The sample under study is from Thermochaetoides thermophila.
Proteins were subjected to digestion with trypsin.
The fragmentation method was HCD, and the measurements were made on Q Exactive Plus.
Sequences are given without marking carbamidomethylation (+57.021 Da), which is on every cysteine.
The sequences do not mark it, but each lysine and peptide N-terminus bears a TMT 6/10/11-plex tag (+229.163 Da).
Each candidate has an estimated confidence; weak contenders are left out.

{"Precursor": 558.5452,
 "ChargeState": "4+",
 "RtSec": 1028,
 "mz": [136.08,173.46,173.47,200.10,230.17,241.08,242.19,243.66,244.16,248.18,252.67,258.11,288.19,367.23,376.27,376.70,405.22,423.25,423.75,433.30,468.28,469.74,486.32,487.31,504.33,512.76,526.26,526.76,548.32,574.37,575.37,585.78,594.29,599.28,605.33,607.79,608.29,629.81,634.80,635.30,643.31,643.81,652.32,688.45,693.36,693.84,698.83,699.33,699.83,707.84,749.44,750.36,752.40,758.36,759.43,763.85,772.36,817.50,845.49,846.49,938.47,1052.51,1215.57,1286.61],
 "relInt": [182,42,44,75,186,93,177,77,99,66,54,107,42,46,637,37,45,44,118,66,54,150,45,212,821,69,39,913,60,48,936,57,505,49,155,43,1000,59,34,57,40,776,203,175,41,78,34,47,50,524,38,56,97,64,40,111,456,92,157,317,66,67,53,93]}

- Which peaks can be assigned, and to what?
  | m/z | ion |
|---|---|
| 136.08 | imm. Y |
| 200.10 | internal AQ |
| 230.17 | intact tag |
| 244.16 | y2-NH3++ |
| 252.67 | y2++ |
| 258.11 | internal QE |
| 288.19 | y3++ |
| 367.23 | b1+ |
| 376.27 | y1+ |
| 376.70 | b4++ |
| 405.22 | b5++ |
| 468.28 | b2+ |
| 469.74 | b6++ |
| 486.32 | y2-H2O+ |
| 487.31 | y2-NH3+ |
| 504.33 | y2+ |
| 526.76 | b7++ |
| 575.37 | y3+ |
| 599.28 | b8-H2O++ |
| 605.33 | b3+ |
| 608.29 | b8++ |
| 634.80 | b9-H2O++ |
| 635.30 | b9-NH3++ |
| 643.81 | b9++ |
| 688.45 | y4+ |
| 698.83 | b10-H2O++ |
| 699.33 | b10-NH3++ |
| 699.83 | b10-NH3++ isotope |
| 707.84 | b10++ |
| 752.40 | b4+ |
| 763.85 | b11-NH3++ |
| 772.36 | b11++ |
| 817.50 | y5+ |
| 938.47 | b6+ |
| 1052.51 | b7+ |
| 1215.57 | b8+ |
| 1286.61 | b9+ |

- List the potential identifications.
  HTHFGENYAQELAQK, 99%

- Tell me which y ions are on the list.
  y1, y2, y3, y4 and y5.